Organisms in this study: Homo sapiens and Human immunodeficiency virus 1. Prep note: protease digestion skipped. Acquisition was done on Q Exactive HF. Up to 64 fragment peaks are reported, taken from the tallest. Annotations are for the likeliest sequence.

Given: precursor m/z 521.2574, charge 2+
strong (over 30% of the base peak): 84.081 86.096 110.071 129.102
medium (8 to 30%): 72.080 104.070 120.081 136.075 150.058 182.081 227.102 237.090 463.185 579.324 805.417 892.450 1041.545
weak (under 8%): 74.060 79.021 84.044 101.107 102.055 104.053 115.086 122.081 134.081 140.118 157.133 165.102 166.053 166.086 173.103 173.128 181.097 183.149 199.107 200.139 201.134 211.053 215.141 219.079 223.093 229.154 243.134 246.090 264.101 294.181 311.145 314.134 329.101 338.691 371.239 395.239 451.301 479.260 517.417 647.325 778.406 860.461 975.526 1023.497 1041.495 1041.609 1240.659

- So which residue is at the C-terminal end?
  Methionine, M.

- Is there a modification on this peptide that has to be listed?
  No reportable modification.

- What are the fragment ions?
  imm K-NH3 84.081; imm L/I 86.096; imm H 110.071; y2 237.090; y1 150.058; b7 805.417; b5 579.324; b8 892.450; y4 463.185; imm M 104.053; imm E-H2O 84.044; prec 1041.495; b2 200.139; int. PES 314.134; imm E 102.055; a1 101.107; y2-H2O 219.079; b6++ 338.691

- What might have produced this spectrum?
  1. KAHELPESM [0.99]